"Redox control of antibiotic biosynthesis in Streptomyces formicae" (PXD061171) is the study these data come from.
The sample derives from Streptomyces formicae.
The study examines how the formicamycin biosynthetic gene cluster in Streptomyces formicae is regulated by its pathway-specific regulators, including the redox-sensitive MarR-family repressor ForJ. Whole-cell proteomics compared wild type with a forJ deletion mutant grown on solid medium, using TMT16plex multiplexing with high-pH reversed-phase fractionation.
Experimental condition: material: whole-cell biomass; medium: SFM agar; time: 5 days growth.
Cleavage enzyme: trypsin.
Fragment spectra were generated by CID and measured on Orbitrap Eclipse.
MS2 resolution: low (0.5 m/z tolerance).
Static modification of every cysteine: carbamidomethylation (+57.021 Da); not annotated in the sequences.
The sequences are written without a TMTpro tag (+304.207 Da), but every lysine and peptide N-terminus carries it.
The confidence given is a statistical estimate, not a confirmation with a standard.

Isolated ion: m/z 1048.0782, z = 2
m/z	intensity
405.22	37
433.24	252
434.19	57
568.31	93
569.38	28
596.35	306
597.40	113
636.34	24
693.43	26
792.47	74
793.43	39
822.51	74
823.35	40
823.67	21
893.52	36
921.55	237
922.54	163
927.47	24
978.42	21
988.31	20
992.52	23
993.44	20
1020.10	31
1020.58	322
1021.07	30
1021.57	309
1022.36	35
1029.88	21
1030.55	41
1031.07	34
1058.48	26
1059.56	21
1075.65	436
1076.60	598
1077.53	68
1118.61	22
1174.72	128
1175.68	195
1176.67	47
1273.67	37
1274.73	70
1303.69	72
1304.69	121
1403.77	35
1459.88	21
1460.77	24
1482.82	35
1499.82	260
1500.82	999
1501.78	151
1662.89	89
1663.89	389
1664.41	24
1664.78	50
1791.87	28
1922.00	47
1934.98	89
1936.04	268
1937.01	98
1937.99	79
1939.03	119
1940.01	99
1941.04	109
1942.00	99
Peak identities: [(636.34, "y5"), (822.51, "y7 +SV"), (978.42, "y9 +GV"), (1075.65, "y10 +P"), (1174.72, "y11 +V"), (1303.69, "y12 +E"), (1499.82, "y14 +PV"), (1662.89, "y15 +Y"), (433.24, "b1 +Q"), (596.35, "b2 +Y"), (693.43, "b3 +P"), (792.47, "b4 +V"), (1020.58, "b6 +EV"), (1273.67, "b9 +PGV"), (1459.88, "b11 +SV"), (1482.82, "y14-17"), (405.22, "a1"), (568.31, "a2"), (893.52, "a5"), (992.52, "a6"), (921.55, "b5 or y8"), (434.19, "b1+i"), (597.40, "b2+i"), (793.43, "b4+i"), (823.35, "y7+i"), (1460.77, "b11+i")]
Sequence: QYPVEVPGVSVSNFLR, 99%
Modified residues: only the fixed ones
Mass error: -0.8 ppm
Bonds covered: 9 of 15
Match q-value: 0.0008
Termini: one end was not made by the enzyme
Order not fixed by the main ion series: G8-V9, S10-V11, S12-R16